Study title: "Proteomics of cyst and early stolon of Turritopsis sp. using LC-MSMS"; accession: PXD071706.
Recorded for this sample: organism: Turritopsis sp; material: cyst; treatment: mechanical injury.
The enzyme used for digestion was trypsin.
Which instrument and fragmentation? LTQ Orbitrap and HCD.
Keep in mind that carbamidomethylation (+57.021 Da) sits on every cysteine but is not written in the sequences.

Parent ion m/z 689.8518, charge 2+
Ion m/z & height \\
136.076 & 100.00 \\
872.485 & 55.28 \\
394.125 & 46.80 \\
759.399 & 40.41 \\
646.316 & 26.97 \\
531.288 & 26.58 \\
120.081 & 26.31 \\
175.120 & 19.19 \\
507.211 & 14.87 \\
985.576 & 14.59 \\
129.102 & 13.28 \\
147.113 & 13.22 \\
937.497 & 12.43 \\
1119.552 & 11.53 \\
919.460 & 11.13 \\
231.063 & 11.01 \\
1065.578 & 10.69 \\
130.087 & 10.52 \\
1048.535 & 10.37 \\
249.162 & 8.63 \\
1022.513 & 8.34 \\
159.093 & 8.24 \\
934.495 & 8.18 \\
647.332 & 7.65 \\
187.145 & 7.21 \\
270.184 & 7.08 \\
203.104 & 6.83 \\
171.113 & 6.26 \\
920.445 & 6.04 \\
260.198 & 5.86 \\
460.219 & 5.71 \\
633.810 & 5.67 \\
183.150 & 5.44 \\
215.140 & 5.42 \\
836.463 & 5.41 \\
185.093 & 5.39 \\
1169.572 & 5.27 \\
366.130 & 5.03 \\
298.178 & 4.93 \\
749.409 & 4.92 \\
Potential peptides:
1. DDYIIVEGEVAR	almost certain
Mods: none
Formula: C60H95N15O22
Calculated mass: 1377.6776 Da
Mass error: +8.3 ppm
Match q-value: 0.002
Neutral mass: 1377.689 Da
Peak identities: 175.120 [y1 +R], 531.288 [y5], 759.399 [y7 +VE], 872.485 [y8 +I], 985.576 [y9 +I], 231.063 [b2 +DD], 394.125 [b3 +Y], 507.211 [b4 +I], 366.130 [a3], 171.113 [VA internal], 136.076 [Imm-Y]